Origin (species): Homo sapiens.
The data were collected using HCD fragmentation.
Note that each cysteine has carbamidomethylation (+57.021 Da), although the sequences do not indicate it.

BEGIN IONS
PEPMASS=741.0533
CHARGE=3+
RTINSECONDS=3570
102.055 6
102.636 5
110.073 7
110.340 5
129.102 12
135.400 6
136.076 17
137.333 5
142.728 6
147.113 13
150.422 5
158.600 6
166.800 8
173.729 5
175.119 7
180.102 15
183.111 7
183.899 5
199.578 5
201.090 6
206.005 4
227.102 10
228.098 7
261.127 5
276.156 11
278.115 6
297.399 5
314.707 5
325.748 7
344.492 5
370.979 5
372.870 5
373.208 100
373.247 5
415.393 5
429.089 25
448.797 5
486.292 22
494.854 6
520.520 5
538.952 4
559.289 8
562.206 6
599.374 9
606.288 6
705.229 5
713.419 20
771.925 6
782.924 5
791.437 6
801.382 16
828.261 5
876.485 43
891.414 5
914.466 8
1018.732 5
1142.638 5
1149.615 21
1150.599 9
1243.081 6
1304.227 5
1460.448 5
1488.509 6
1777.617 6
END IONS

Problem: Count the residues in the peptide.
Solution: 20 residues.

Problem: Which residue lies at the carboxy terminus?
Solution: That is lysine (K).

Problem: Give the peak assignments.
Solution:
y1 +K: 147.11
y2 +E: 276.16
y3 +P: 373.21
y4 +L: 486.29
y5 +L: 599.37
y6 +N: 713.42
y7 +Y: 876.49
y10 +SSV: 1149.62
b2 +LM[+15.9949]: 261.13
b7: 801.38
b8 +L: 914.47
y1-H2O: 129.10
int PE: 227.10
int YN: 278.12
Imm-E: 102.06
Imm-Y: 136.08

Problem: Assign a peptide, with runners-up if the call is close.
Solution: LM[+15.9949]KPDAELSASSVYNLLPEK (very high, 99%)

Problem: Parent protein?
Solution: Alpha-2-macroglobulin (A2M, P01023), residues 606 to 625.

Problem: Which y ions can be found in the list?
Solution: y1, y2, y3, y4, y5, y6, y7 and y10.

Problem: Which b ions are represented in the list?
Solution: b2, b7 and b8.

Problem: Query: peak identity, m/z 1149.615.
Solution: The ion y10 gives the peak at m/z 1149.615; it corresponds to the last 10 residues (SSVYNLLPEK), charge 1+.